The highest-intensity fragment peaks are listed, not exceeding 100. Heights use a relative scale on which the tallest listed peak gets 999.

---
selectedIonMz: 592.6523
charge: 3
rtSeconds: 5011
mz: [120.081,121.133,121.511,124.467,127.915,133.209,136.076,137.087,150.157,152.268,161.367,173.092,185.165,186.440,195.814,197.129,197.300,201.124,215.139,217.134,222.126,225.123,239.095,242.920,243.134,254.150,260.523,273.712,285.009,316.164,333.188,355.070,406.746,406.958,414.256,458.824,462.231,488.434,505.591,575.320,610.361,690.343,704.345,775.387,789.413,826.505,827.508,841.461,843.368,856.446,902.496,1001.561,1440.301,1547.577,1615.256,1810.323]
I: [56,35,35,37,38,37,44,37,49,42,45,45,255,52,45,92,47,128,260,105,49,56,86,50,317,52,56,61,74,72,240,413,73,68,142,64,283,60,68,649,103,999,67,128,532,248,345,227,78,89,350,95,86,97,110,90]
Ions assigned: y3+ 333.188, y4+ 462.231, y5+ 575.320, y6+ 690.343, y7+ 789.413, y8+ 902.496, y9+ 1001.561, b2+ 201.124, b7+ 704.345, b8+ 775.387, y3-NH3+ 316.164, b3-H2O+ 254.150, b9-H2O+ 856.446, internal AT 173.092, internal LE-CO 215.139, internal LE-H2O 225.123, internal LE 243.134
ID: LSATTTEAVLVDLETGR
Confidence in the match: almost certain, 99%
Alternative assignments: -
Mods: none
Elemental formula: C75H130N20O29
Calculated monoisotopic mass: 1774.9313 Da
Precursor error: +2.1 ppm
Share of listed intensity explained: 54%
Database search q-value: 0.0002
Order not shown by the fragments: L1-S2, A3-E7, T15-R17

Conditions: The sample comes from Candidatus Thiodictyon syntrophicum str. Cad16. Sample conditions: strain: Cad16T; genome: GCA_002813775.1; material: cells from in situ dialysis bag culture; medium: autotrophic Pfennig's medium II; setting: Lake Cadagno chemocline, in situ. Proteins were proteolysed with trypsin. Instrument: Q Exactive, HCD.